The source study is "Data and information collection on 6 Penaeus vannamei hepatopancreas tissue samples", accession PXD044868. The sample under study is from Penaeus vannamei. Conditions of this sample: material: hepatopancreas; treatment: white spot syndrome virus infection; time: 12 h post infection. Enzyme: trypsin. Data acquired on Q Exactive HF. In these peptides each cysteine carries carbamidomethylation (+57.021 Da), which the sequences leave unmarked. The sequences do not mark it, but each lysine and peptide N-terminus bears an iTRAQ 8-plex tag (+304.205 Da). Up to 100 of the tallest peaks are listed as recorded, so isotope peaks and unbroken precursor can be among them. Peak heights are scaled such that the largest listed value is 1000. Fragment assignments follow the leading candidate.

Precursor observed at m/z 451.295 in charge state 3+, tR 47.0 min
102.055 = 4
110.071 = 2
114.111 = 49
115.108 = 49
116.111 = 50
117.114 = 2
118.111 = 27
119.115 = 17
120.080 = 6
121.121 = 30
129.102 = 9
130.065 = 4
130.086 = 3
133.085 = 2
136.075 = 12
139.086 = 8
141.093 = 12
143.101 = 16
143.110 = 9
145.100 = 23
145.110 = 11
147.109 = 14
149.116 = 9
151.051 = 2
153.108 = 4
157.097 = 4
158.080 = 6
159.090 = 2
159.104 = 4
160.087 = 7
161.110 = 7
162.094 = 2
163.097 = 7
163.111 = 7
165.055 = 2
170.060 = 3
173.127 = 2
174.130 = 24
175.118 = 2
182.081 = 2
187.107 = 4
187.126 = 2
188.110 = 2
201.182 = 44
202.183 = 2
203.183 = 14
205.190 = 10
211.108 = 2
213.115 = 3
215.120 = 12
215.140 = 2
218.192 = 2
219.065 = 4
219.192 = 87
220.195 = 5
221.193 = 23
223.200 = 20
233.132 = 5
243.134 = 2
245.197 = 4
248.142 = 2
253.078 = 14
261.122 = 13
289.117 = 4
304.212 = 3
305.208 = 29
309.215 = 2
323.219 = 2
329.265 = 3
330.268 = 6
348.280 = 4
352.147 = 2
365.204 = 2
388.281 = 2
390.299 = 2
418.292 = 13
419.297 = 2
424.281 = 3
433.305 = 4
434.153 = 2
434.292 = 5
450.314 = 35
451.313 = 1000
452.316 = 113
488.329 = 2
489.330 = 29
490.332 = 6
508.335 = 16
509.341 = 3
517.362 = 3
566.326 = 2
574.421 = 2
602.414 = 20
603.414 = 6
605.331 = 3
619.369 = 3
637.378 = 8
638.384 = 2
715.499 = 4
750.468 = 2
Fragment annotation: y2 +GK at 508.335, y3 +E at 637.378, y4 +L at 750.468, b1 +L at 418.292, b2 +A at 489.330, b3 +L at 602.414, b4 +L at 715.499, y1-18 at 433.305, y1-17 at 434.292, y3-18 at 619.369, a1 at 390.299, a3 at 574.421, immonium E at 102.055, intact tag at 305.208, reporter at 114.111, reporter at 115.108, reporter at 116.111, reporter at 117.114, reporter at 118.111, reporter at 119.115, reporter at 121.121, b1 isotope at 419.297, b2 isotope at 490.332, y2 isotope at 509.341, b3 isotope at 603.414, y3 isotope at 638.384
Proposed sequence: LALLEGK (low); else LALIEGK (low)
The sequence fits with Ile and with Leu.
Neutral mass: 1350.863 Da